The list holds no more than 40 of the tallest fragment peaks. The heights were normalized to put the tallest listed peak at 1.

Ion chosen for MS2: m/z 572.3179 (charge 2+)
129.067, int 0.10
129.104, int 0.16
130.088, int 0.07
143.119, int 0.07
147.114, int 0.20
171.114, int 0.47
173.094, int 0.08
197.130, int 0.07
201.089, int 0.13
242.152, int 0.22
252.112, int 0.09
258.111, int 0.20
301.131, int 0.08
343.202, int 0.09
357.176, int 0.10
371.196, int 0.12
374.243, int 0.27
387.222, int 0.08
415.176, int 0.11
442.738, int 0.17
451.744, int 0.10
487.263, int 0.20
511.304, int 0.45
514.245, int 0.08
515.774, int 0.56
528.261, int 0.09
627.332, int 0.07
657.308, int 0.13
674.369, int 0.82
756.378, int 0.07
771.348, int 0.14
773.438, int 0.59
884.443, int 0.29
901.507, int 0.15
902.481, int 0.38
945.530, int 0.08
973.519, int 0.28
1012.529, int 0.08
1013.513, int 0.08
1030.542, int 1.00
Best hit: IGAEVYHNLK [0.99]
Modifications: none; Chemical formula: C52H82N14O15; Calculated monoisotopic mass: 1142.6084 Da; Precursor mass error: +11.2 ppm; Share of listed intensity explained: 87%; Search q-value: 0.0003; From protein: Alpha-enolase (ENO1, P06733); Precursor neutral mass: 1142.621 Da; Order not shown by the fragments: N8-L9
Identified fragments: {"internal GA": 129.067, "y1-H2O": 129.104, "y1-NH3": 130.088, "a2": 143.119, "y1": 147.114, "b2": 171.114, "internal AE-CO": 173.094, "internal AE": 201.089, "b3": 242.152, "internal HN": 252.112, "internal GAE": 258.111, "internal YH": 301.131, "a4": 343.202, "b4": 371.196, "y3": 374.243, "y6++": 387.222, "internal YHN": 415.176, "y7-H2O++": 442.738, "y7++": 451.744, "y8++": 487.263, "y4": 511.304, "internal VYHN": 514.245, "y9++": 515.774, "internal YHNL": 528.261, "y5": 674.369, "y6": 773.438, "y7": 902.481, "y8": 973.519, "y9-H2O": 1012.529, "y9-NH3": 1013.513, "y9": 1030.542}

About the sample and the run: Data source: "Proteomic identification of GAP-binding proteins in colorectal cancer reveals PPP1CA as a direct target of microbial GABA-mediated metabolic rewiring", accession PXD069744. Material from Homo sapiens was analysed. Sample details: strain: RKO; material: cell lysate; health: colorectal cancer; treatment: vehicle (DMSO). Enzyme: trypsin. Measured on Orbitrap Fusion Lumos (HCD).